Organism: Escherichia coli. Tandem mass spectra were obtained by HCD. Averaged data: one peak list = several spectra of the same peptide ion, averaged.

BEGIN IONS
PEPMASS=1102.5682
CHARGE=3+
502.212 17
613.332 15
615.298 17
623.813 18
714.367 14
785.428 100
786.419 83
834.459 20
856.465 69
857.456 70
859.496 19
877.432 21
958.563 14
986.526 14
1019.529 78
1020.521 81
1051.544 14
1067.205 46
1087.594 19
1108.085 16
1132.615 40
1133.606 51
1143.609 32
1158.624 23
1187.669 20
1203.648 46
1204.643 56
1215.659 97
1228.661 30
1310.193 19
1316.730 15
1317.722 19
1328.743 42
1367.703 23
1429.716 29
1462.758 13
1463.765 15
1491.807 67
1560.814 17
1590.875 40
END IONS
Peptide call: DLIKIENTFLSEDQVDQLALYAPQATVN[Deamidated]R
Est. probability: 90%
Chemical formula: C146H233N37O50
Share of listed intensity explained: 31%
Bond coverage: 8 of 28
Residues the ladder does not order: D1-L10, S11-V15, D16-Q17, P23-R29
Fragment annotation: {"y7": 786.419, "y8": 857.456, "y9": 1020.521, "b18(2+)": 1051.544, "y10": 1133.606, "b20(2+)": 1143.609, "b10": 1187.669, "y11": 1204.643, "y12": 1317.722, "y14": 1560.814}